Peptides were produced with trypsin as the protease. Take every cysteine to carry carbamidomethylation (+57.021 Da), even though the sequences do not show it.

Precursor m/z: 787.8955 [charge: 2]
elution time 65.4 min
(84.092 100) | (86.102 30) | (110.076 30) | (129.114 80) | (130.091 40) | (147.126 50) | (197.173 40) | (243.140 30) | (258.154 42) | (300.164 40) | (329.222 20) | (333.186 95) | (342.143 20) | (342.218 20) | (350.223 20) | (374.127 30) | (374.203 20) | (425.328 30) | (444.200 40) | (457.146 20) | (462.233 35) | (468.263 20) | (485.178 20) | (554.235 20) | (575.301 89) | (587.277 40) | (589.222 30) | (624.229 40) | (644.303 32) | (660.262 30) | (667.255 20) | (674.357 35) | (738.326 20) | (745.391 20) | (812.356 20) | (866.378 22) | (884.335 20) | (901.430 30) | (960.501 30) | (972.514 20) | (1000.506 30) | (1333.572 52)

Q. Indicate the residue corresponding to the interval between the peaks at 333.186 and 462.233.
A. With a residue mass of 129.043, glutamate (E) matches the gap of 129.047.

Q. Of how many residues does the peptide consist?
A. Residues: 14.

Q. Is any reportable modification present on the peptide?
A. Nope.

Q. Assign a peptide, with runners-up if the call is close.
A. KIDEETNAVLEGEK
Confidence: confident

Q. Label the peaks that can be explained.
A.
  333.186 y3
  575.301 y5
  1333.572 y12
  258.154 y2-H2O
  130.091 y1-NH3
  444.200 y4-H2O
  462.233 y4
  674.357 y6
  901.430 b8
  960.501 y9
  1000.506 b9
  329.222 a3
  745.391 y7
  468.263 b4-H2O
  812.356 b7-H2O
  972.514 a9

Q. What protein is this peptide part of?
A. Dual-specificity RNA methyltransferase RlmN (rlmN, Q9ZJI4, Helicobacter pylori), residues 99 to 112.